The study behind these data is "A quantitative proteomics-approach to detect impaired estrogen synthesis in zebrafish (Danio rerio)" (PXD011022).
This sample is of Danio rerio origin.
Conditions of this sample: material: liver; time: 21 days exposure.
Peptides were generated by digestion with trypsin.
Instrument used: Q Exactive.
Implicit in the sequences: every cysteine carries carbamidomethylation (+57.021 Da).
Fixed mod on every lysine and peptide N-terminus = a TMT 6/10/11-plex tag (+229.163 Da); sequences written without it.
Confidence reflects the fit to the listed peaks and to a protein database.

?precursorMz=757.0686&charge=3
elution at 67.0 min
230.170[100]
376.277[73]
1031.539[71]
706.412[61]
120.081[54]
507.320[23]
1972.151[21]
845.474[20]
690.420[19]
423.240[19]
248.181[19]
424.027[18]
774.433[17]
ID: YLGPNAGEVTQGFGAAMK
P(correct): 0.90
Chemical formula: C96[13C]8H163N23[15N]2O29S
Calculated mass: 2268.1978 Da
Matched intensity: 81%
Protein: thioredoxin-disulfide reductase (NADPH) (txnrd3, A0A8M1PCD1)
Residues: 543-560
Specificity: one end was not made by the enzyme
Assigned peaks:
376.277  y1
507.320  y2
706.412  y5
774.433  b5
845.474  b6
1031.539  b8
120.081  imm. F
230.170  intact tag